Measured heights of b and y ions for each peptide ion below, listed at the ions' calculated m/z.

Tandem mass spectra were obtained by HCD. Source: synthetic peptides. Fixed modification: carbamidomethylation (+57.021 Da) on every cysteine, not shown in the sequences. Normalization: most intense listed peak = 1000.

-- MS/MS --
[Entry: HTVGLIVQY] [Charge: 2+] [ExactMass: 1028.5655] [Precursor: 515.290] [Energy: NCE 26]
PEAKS
[182.081]=273 = y1
[239.114]=34 = b2
[310.140]=236 = y2
[311.190]=73 = b6++
[338.182]=18 = b3
[360.724]=177 = b7++
[395.204]=15 = b4
[409.208]=62 = y3
[424.753]=9 = b8++
[508.288]=238 = b5
[522.292]=9 = y4
[621.372]=1000 = b6
[720.440]=564 = b7
[848.499]=267 = b8

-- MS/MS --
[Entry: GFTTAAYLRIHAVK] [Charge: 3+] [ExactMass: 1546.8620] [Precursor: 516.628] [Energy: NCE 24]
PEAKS
[147.113]=29 = y1
[205.097]=110 = b2
[246.181]=13 = y2
[306.145]=52 = b3
[317.218]=10 = y3
[418.777]=5 = y7++
[500.309]=18 = y8++
[535.827]=75 = y9++
[571.346]=225 = y10++
[621.870]=354 = y11++
[672.393]=1000 = y12++

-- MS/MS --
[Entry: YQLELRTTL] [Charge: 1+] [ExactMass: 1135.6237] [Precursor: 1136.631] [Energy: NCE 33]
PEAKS
[292.129]=934 = b2
[405.213]=433 = b3
[490.298]=251 = y4
[534.256]=445 = b4
[603.382]=1000 = y5
[647.340]=152 = b5
[732.425]=78 = y6
[803.441]=481 = b6
[845.509]=88 = y7
[904.489]=96 = b7
[1005.536]=164 = b8

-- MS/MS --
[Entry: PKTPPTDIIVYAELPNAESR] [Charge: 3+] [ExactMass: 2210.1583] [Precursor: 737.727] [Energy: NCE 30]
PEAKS
[175.119]=46 = y1
[226.155]=89 = b2
[262.151]=83 = y2
[327.203]=43 = b3
[337.167]=141 = y6++
[369.195]=40 = b7++
[391.194]=26 = y3
[425.737]=108 = b8++
[482.279]=100 = b9++
[531.813]=69 = b10++
[576.274]=55 = y5
[648.864]=48 = b12++
[673.326]=1000 = y6
[713.385]=72 = b13++
[737.383]=147 = b7
[737.899]=244 = y13++
[769.927]=22 = b14++
[786.410]=202 = y7
[850.467]=135 = b8
[915.453]=283 = y8
[942.989]=26 = y17++
[963.551]=116 = b9
[986.490]=208 = y9
[1062.619]=108 = b10
[1149.553]=214 = y10
[1225.683]=36 = b11
[1248.622]=103 = y11
[1425.762]=43 = b13

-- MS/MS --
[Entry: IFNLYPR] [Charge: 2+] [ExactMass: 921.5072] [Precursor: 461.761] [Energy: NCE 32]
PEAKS
[175.119]=57 = y1
[261.160]=124 = b2
[272.172]=175 = y2
[375.203]=93 = b3
[405.219]=7 = y6++
[435.235]=202 = y3
[488.287]=4 = b4
[548.319]=232 = y4
[662.362]=1000 = y5
[809.430]=468 = y6